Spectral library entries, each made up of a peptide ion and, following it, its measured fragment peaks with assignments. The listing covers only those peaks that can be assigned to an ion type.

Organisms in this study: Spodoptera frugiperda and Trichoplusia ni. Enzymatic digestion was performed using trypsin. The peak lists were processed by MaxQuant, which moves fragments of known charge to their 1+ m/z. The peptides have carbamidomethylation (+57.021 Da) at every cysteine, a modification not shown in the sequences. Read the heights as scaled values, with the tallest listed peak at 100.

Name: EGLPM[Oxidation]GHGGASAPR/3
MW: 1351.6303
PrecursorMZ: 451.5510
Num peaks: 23
110.072 88 imm(H)
158.092 13 y1-NH3
159.077 12 a2
167.093 11 internal GH-CO
169.061 30 b2-H2O
175.119 41 y1
187.071 29 b2
195.088 27 internal GH
245.096 20 internal PM[Oxidation]
255.145 28 y2-NH3
272.172 27 y2
343.208 11 y3
430.241 32 y4
501.279 12 y5
558.299 28 y6
615.321 100 y7
752.380 69 y8
809.402 75 y9
892.439 42 y10-CH4SO
956.435 30 y10
989.491 97 y11-CH4SO
1035.482 11 y11-H2O
1053.490 67 y11
How sure: 0.99

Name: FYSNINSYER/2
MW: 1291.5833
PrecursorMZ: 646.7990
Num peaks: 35
120.081 100 imm(F)
136.076 91 imm(Y)
158.093 2 y1-NH3
175.119 21 y1
184.072 1 internal SN-H2O
200.140 2 internal NI-CO
202.082 10 internal SN
223.108 3 internal YS-CO
228.135 2 internal NI
251.102 4 internal YS
283.144 68 a2
287.135 3 y2-NH3
293.113 1 internal YE
297.156 1 internal SNI-H2O
304.161 3 y2
311.139 13 b2
315.166 4 internal SNI
347.135 2 internal YSN-H2O
365.145 3 internal YSN
380.160 3 b3-H2O
398.170 2 b3
494.198 2 b4-H2O
512.218 1 b4
537.230 1 y4-NH3
554.257 11 y4
651.274 7 y5-NH3
668.300 30 y5
764.358 1 y6-NH3
781.385 14 y6
878.403 3 y7-NH3
895.430 14 y7
964.448 2 y8-H2O
965.435 8 y8-NH3
982.459 72 y8
1145.524 9 y9
How sure: 0.99

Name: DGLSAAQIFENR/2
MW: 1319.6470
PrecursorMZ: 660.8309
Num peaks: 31
120.081 39 imm(F)
145.061 10 a2
158.092 7 y1-NH3
159.077 14 internal SA
173.056 14 b2
173.129 12 internal LS-CO
175.119 38 y1
183.113 13 internal LS-H2O
200.103 14 internal AQ
201.124 37 internal LS
230.115 11 internal SAA
258.145 31 a3
272.135 12 y2-NH3
286.139 14 b3
289.162 46 y2
345.177 8 a4
355.161 15 b4-H2O
358.172 9 internal SAAQ
373.171 8 b4
418.205 18 y3
426.195 12 b5-H2O
497.233 9 b6-H2O
565.273 56 y4
678.359 54 y5
788.403 7 y6-H2O
789.391 20 y6-NH3
806.416 55 y6
860.435 7 y7-NH3
877.453 100 y7
948.490 75 y8
1035.523 96 y9
How sure: 0.99